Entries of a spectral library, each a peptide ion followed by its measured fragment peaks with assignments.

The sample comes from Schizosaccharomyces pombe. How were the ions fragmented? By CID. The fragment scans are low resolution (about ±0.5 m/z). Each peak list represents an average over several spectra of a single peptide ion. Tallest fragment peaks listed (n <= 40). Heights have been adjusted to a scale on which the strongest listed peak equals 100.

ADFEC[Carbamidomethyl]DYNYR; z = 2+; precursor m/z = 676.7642
277.20 9
338.30 18 y(2)+
417.30 6
435.20 9 a(4)+ or y(3)-NH3+
445.10 9 b(4)-H2O+
452.30 29 y(3)+
463.20 10 b(4)+
518.20 6
574.70 6 y(8)-H2O++
584.00 68 y(8)++
605.30 6 b(5)-H2O+
606.40 22
615.30 30 y(4)+
616.30 7 y(4)+ isotope
622.90 10
623.20 13 b(5)+
629.10 6
630.50 9
632.70 10
641.60 14 y(9)++
646.00 9
649.70 8
655.00 9
658.30 21
659.00 20
667.40 37
668.00 39 parent-H2O++
720.30 8 b(6)-H2O+
730.30 37 y(5)+
731.50 8
738.40 7 b(6)+
833.30 14
834.40 8
890.40 100 y(6)+
891.40 30 y(6)+ isotope
901.30 15 b(7)+
1015.50 9 b(8)+
1019.40 28 y(7)+
1020.60 9 y(7)+ isotope
1166.40 7 y(8)+
Assignment confidence: 0.99

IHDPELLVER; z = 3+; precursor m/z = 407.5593
175.10 49 y(1)+
202.10 17 y(3)++
227.00 11
258.70 65 y(4)++
296.60 13 b(5)++
301.20 14
304.10 65 y(2)+
315.30 35 y(5)++
339.30 17
340.20 15
344.10 11
353.30 96 b(6)++
353.80 10
368.30 17
372.20 10
385.30 8 y(3)-H2O+
386.50 19
387.20 13
389.20 16
395.70 51
397.60 20
398.90 28
400.80 43
403.30 21 y(3)+
459.30 58 b(8)++
479.30 14
494.20 8
516.30 91 y(4)+
517.40 11 y(4)+ isotope
553.20 9
554.30 8
560.30 8
588.30 10
592.30 57 b(5)+
600.30 13
629.40 11 y(5)+
687.50 9
705.30 100 b(6)+
706.40 19 b(6)+ isotope
818.50 20 b(7)+
Assignment confidence: 0.99

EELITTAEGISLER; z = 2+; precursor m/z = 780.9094
417.30 16 y(3)+
504.30 100 y(4)+
568.40 9 b(5)-H2O+
617.50 12 y(5)+
651.30 11
674.40 53 y(6)+
722.40 18
727.40 10
728.40 17
739.50 8
740.30 13 b(7)-H2O+
745.30 24
749.70 11
754.00 41
755.00 9
758.30 16 b(7)+
759.40 12
762.70 43
763.60 19
764.40 8
768.20 16
769.00 11
771.10 18
771.70 18
803.50 46 y(7)+
869.40 12 b(8)-H2O+
874.50 36 y(8)+
887.40 12 b(8)+
926.40 12 b(9)-H2O+
944.40 8 b(9)+
975.50 36 y(9)+
1021.40 10
1039.40 37
1040.50 8
1057.40 30 b(10)+
1076.50 94 y(10)+
1077.60 10 y(10)+ isotope
1126.50 8 b(11)-H2O+
1144.50 10 b(11)+
1189.60 16 y(11)+
Assignment confidence: 0.99